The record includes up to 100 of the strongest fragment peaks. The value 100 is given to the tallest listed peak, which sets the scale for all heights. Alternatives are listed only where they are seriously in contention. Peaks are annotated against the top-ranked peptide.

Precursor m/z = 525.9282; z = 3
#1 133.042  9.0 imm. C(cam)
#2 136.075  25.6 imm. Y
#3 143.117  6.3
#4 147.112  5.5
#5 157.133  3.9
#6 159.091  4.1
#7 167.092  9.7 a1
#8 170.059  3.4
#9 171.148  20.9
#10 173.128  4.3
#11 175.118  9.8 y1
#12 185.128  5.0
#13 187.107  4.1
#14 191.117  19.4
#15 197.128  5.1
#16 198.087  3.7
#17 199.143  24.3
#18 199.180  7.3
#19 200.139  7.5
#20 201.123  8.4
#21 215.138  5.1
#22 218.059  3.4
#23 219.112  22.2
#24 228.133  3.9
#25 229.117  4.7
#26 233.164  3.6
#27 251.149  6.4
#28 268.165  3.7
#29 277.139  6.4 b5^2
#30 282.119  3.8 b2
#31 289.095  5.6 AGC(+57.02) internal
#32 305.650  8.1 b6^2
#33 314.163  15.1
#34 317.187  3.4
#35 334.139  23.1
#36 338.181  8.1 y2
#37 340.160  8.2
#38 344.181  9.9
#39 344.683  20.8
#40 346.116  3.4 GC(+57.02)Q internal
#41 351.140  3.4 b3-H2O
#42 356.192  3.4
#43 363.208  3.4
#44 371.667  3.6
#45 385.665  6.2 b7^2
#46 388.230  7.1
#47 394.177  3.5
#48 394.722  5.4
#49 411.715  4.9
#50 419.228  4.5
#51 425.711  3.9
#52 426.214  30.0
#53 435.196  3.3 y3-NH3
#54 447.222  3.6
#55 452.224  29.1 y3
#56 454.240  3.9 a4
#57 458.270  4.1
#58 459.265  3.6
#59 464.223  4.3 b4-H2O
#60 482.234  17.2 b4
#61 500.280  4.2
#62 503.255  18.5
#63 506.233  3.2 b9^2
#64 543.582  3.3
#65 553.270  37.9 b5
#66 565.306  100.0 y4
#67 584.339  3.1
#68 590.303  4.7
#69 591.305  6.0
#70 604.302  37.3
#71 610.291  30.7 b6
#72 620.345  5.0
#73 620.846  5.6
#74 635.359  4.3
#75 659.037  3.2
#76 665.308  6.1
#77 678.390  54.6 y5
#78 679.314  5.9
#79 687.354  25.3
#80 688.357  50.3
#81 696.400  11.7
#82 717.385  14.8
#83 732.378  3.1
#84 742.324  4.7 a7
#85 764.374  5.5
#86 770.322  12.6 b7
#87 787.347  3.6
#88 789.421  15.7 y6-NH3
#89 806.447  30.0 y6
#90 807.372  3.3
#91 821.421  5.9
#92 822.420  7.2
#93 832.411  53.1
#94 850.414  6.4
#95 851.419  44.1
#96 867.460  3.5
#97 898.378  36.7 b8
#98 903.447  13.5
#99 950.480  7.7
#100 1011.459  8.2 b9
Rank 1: (+57.02)-HSSLAGC(+57.02)QIINYR
Assignment confidence: 0.40
Alternatives: H(+57.02)SSLAGC(+57.02)QIINYR (0.30)
Neutral mass: 1574.763 Da

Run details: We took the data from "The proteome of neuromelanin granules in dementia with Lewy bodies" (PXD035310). The sample derives from Homo sapiens. The protease used was trypsin. How were the spectra acquired? On Orbitrap Fusion Lumos, using HCD.